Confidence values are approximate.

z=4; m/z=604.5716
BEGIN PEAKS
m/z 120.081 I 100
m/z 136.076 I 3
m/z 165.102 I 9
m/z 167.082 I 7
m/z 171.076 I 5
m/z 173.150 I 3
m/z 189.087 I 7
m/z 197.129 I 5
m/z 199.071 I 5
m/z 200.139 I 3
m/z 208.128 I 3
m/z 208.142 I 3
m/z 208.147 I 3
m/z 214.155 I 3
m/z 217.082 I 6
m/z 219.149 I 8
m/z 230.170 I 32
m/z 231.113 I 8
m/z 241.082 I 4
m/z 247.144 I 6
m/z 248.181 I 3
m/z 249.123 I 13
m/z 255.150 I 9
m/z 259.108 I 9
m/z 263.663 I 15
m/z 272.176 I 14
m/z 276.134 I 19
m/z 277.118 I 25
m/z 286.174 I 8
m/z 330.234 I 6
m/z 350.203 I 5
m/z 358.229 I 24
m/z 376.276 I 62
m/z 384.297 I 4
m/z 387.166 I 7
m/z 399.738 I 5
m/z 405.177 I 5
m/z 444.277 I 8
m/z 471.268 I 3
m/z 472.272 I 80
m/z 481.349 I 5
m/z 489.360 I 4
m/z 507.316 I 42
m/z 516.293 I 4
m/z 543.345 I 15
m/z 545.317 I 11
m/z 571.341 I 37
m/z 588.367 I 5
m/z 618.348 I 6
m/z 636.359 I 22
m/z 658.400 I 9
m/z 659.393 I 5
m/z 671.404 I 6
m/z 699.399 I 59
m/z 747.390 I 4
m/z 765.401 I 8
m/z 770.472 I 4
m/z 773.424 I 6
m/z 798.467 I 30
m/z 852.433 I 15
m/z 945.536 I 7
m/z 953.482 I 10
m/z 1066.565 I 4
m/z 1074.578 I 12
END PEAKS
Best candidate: [+229.1629]-QNVQVFEFQLTSEEMK[+229.1629] (99%)
Mods: a TMT 6/10/11-plex tag on the N-terminus and a TMT 6/10/11-plex tag on K16 | Calculated monoisotopic mass: 2414.2557 Da | Precursor mass error: +0.6 ppm | Explained intensity: 81% | Backbone bonds with an ion: 14 of 15 | Neutral mass: 2414.257 Da | Residues the ladder does not order: F8-Q9
Ions assigned:
BEGIN PEAKS
m/z 120.081 I 100 "immonium F"
m/z 136.076 I 3 "?"
m/z 165.102 I 9 "?"
m/z 167.082 I 7 "?"
m/z 171.076 I 5 "internal TS-H2O"
m/z 173.150 I 3 "?"
m/z 189.087 I 7 "internal TS"
m/z 197.129 I 5 "?"
m/z 199.071 I 5 "internal SE-H2O"
m/z 200.139 I 3 "?"
m/z 208.128 I 3 "?"
m/z 208.142 I 3 "?"
m/z 208.147 I 3 "?"
m/z 214.155 I 3 "?"
m/z 217.082 I 6 "internal SE"
m/z 219.149 I 8 "internal VF-CO"
m/z 230.170 I 32 "whole tag"
m/z 231.113 I 8 "?"
m/z 241.082 I 4 "?"
m/z 247.144 I 6 "internal VF"
m/z 248.181 I 3 "?"
m/z 249.123 I 13 "internal FE-CO"
m/z 255.150 I 9 "?"
m/z 259.108 I 9 "internal FE-H2O"
m/z 263.663 I 15 "?"
m/z 272.176 I 14 "?"
m/z 276.134 I 19 "internal FQ"
m/z 277.118 I 25 "internal FE"
m/z 286.174 I 8 "?"
m/z 330.234 I 6 "a1"
m/z 350.203 I 5 "?"
m/z 358.229 I 24 "b1"
m/z 376.276 I 62 "y1"
m/z 384.297 I 4 "?"
m/z 387.166 I 7 "internal EFQ-H2O"
m/z 399.738 I 5 "?"
m/z 405.177 I 5 "internal EFQ"
m/z 444.277 I 8 "a2"
m/z 471.268 I 3 "?"
m/z 472.272 I 80 "b2"
m/z 481.349 I 5 "?"
m/z 489.360 I 4 "?"
m/z 507.316 I 42 "y2"
m/z 516.293 I 4 "?"
m/z 543.345 I 15 "a3"
m/z 545.317 I 11 "?"
m/z 571.341 I 37 "b3"
m/z 588.367 I 5 "?"
m/z 618.348 I 6 "y3-H2O"
m/z 636.359 I 22 "y3"
m/z 658.400 I 9 "?"
m/z 659.393 I 5 "?"
m/z 671.404 I 6 "a4"
m/z 699.399 I 59 "b4"
m/z 747.390 I 4 "y4-H2O"
m/z 765.401 I 8 "y4"
m/z 770.472 I 4 "a5"
m/z 773.424 I 6 "?"
m/z 798.467 I 30 "b5"
m/z 852.433 I 15 "y5"
m/z 945.536 I 7 "b6"
m/z 953.482 I 10 "y6"
m/z 1066.565 I 4 "y7"
m/z 1074.578 I 12 "b7"
END PEAKS

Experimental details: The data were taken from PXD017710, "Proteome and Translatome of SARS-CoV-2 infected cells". Source species: Homo sapiens. Experimental condition: run type: fraction series; material: cells; fraction: 4. The protease used was trypsin. MS instrument: Q Exactive HF | fragmentation: HCD.